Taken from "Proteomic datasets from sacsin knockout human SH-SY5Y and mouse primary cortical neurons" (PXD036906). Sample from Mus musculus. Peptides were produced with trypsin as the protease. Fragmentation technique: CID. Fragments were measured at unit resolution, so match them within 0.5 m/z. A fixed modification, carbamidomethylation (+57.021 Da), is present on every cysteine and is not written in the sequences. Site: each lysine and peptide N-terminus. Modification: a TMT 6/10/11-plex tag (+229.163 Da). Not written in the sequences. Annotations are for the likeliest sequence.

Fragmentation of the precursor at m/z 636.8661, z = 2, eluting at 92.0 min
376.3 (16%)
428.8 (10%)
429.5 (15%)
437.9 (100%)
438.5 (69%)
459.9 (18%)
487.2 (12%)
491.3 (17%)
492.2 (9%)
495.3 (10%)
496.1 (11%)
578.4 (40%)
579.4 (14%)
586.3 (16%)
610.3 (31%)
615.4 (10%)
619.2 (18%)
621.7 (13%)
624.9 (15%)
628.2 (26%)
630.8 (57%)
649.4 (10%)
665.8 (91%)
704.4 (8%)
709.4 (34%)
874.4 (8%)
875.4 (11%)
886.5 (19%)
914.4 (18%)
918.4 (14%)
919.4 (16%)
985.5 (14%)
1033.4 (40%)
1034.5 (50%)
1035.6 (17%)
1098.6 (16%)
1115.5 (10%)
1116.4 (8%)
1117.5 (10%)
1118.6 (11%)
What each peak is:
y7++: 429.5
b3: 487.2
b4: 586.3
b6: 886.5
y8: 914.4
b7: 985.5
b8: 1098.6
Matches: {"EGAVWNVLR": "very likely, 90%"}
PTMs: only the fixed ones | Theoretical neutral mass: 1271.7189 Da | Backbone bonds with an ion: 7 of 8 | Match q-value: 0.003 | Protein match: Necdin (Ndn, P25233) | Protein positions: 211-219 | Precursor neutral mass: 1271.718 Da